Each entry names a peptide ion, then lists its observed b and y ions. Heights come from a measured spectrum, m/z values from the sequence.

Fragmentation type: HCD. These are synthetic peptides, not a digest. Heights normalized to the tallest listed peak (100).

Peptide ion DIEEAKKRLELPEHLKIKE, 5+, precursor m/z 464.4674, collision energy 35
148.060 100 y1
229.118 19 b2
276.155 32 y2
315.713 15 y5^2
331.862 5 y8^3
384.242 34 y6^2
389.239 16 y3
448.764 4 y7^2
497.290 30 y8^2
502.300 8 y12^3
517.334 30 y4
544.998 19 y13^3
553.832 7 y9^2
587.696 10 y14^3
611.375 31 y15^3
630.419 15 y5
654.390 22 y16^3
663.375 6 b11^2
697.404 7 y17^3
767.477 5 y6
776.422 3 b13^2
993.573 1 y8

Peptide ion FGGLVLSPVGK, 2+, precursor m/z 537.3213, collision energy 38
147.113 3 y1
204.134 50 y2
205.097 50 b2
262.119 100 b3
303.203 9 y3
350.224 1 y7^2
375.203 10 b4
400.255 85 y4
474.271 1 b5
487.287 34 y5
587.355 1 b6
600.372 23 y6
674.387 1 b7
699.440 19 y7
771.440 1 b8
812.524 2 y8
869.545 5 y9
926.567 9 y10

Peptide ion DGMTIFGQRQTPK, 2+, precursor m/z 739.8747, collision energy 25
147.113 7 y1
244.166 64 y2
304.096 9 b3
345.213 6 y3
405.144 17 b4
473.272 8 y4
481.264 7 y8^2
518.228 6 b5
537.806 7 y9^2
588.330 20 y10^2
629.373 10 y5
653.850 10 y11^2
682.361 100 y12^2
757.432 4 y6
814.453 27 y7
961.521 42 y8
1074.605 10 y9
1134.536 9 b10
1235.584 48 b11

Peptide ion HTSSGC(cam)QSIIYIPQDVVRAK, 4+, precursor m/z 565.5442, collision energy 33
147.113 17 y1
239.114 7 b2
374.251 3 y3
408.240 2 y7^2
413.178 2 b4
423.164 3 b8^2
456.767 75 y8^2
470.199 17 b5
513.309 16 y9^2
572.388 10 y5
594.840 9 y10^2
630.230 13 b6
651.382 15 y11^2
687.415 16 y6
707.924 2 y12^2
751.440 3 y13^2
758.289 8 b7
815.470 8 y14^2
815.473 8 y7
845.321 9 b8
912.526 100 y8
1025.610 7 y9
1188.674 4 y10

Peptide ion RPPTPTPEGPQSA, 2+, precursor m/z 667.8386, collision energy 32
177.087 25 y2
254.161 9 b2
305.146 2 y3
325.685 1 b6^2
351.214 1 b3
374.211 1 b7^2
402.198 17 y4
438.732 2 b8^2
452.262 29 b4
459.220 12 y5
467.243 15 b9^2
515.769 10 b10^2
549.314 1 b5
579.799 15 b11^2
588.262 1 y6
623.315 12 b12^2
650.362 84 b6
685.315 23 y7
747.415 1 b7
786.363 1 y8
876.457 72 b8
883.416 4 y9
933.479 100 b9
984.463 1 y10
1030.532 2 b10
1158.590 23 b11
1178.569 1 y12

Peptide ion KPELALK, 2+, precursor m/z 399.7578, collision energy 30
147.113 52 y1
226.155 9 b2
260.197 8 y2
331.234 16 y3
335.710 23 y6^2
444.318 14 y4
468.282 8 b4
539.319 13 b5
573.361 9 y5
652.403 17 b6
670.413 100 y6

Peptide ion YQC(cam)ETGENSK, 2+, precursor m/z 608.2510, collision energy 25
292.129 52 b2
452.160 6 b3
462.690 7 y8^2
526.719 7 y9^2
534.252 16 y5
764.342 8 y7
924.373 100 y8

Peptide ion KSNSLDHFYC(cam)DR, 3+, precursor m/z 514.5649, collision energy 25
175.119 10 y1
216.134 2 b2
290.146 1 y2
307.124 1 y4^2
380.658 7 y5^2
391.693 26 b7^2
449.187 14 y6^2
450.177 9 y3
465.227 13 b8^2
506.701 4 y7^2
530.293 1 b5
546.759 3 b9^2
563.243 3 y8^2
606.759 6 y9^2
613.240 37 y4
626.774 1 b10^2
645.320 17 b6
663.780 20 y10^2
684.288 9 b11^2
707.296 100 y11^2
760.308 30 y5
782.379 11 b7
897.367 3 y6
1012.394 3 y7

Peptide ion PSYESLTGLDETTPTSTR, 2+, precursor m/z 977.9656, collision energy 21
175.119 22 y1
477.198 39 b4
561.299 91 y5
662.347 100 y6
677.314 39 b6
763.394 72 y7
778.362 61 b7
892.437 58 y8
948.467 32 b9
1007.464 57 y9
1063.494 25 b10
1177.570 58 y11
1192.537 34 b11
1278.617 49 y12

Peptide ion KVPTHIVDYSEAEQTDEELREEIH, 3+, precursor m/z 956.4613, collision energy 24
156.077 100 y1
228.171 12 b2
269.161 28 y2
398.203 6 y3
527.762 17 y8^2
563.330 8 b5
670.846 9 b12^2
676.414 14 b6
775.482 6 b7
799.868 8 y13^2
849.920 7 b15^2
890.509 14 b8
907.906 9 y15^2
989.437 27 y16^2
1036.476 8 b18^2
1046.951 22 y17^2
1096.485 47 y18^2
1153.027 20 y19^2
1221.556 18 y20^2
1270.591 7 y10
1300.112 26 b22^2
1320.607 45 y22^2
1356.654 47 b23^2

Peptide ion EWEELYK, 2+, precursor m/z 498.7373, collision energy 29
147.113 45 y1
310.176 77 y2
316.129 3 b2
423.260 43 y3
434.216 3 y6^2
445.172 1 b3
552.303 56 y4
681.345 100 y5
867.425 7 y6

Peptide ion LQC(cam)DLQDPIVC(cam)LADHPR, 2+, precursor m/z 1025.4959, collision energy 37
175.119 19 y1
242.150 36 b2
272.172 27 y2
402.181 4 b3
409.231 89 y3
517.208 18 b4
524.258 7 y4
595.295 6 y5
708.379 7 y6
868.409 20 y7
967.478 13 y8
1080.562 3 y9
1177.615 100 y10
1292.642 14 y11
1420.700 10 y12

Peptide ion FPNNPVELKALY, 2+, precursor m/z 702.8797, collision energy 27
182.081 30 y1
245.128 25 b2
295.165 38 y2
359.171 13 b3
366.202 6 y3
466.776 8 y8^2
473.214 53 b4
494.297 27 y4
520.282 10 b9^2
523.798 2 y9^2
555.801 100 b10^2
570.267 3 b5
580.819 4 y10^2
607.381 19 y5
612.343 89 b11^2
629.346 77 y11^2
669.336 19 b6
736.424 15 y6
798.378 32 b7
835.492 6 y7
911.462 49 b8
932.545 75 y8
1039.557 29 b9
1046.588 16 y9
1110.594 28 b10
1160.631 22 y10
1223.678 7 b11
1257.684 3 y11